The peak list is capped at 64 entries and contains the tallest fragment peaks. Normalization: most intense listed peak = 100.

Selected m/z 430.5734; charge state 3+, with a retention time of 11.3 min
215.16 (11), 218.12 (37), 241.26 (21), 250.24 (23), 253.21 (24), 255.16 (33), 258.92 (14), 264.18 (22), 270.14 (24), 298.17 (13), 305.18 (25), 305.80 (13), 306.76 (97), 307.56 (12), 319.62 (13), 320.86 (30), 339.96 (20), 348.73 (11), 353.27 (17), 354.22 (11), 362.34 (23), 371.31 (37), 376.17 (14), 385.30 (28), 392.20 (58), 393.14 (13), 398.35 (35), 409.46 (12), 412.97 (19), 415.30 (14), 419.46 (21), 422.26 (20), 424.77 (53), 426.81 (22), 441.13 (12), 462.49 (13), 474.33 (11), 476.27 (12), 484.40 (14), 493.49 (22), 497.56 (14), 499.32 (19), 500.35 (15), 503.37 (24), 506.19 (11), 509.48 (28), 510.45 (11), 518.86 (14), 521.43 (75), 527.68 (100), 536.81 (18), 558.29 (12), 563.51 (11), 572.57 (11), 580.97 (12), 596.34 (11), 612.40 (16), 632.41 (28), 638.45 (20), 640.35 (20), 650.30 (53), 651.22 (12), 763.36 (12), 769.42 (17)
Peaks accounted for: 218.12 (y2+), 305.18 (y3+), 392.20 (y4+), 650.30 (y6+), 763.36 (y7+), 270.14 (b2+), 398.35 (b3+), 264.18 (b4++), 640.35 (b5+), 320.86 (b5++), 769.42 (b6+), 385.30 (b6++), 493.49 (b8++), 536.81 (b9++), 572.57 (b10++), 253.21 (b2-NH3+), 424.77 (precursor-H2O+++), 393.14 (y4+ iso1), 651.22 (y6+ iso1)
Call: LRKELEESSAK (confidence 99%)
PTMs: none
Molecular formula: C54H96N16O20
Calculated monoisotopic mass: 1288.6987 Da
Error: -0.2 ppm
From protein: Myosin-4 (unc-54, P02566)
Order taken from the database: L1-R2

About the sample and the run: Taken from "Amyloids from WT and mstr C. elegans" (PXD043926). Sample organism: Caenorhabditis elegans. Experimental condition: strain: N2; genotype: wild type; material: whole worms; time: young adult; extract: amyloid enrichment (water-recovered, NaCl-precipitated insoluble fraction). Proteolytic enzyme: trypsin. Spectra were recorded on Orbitrap Fusion Lumos using HCD fragmentation. Fragments were measured at unit resolution, so match them within 0.5 m/z.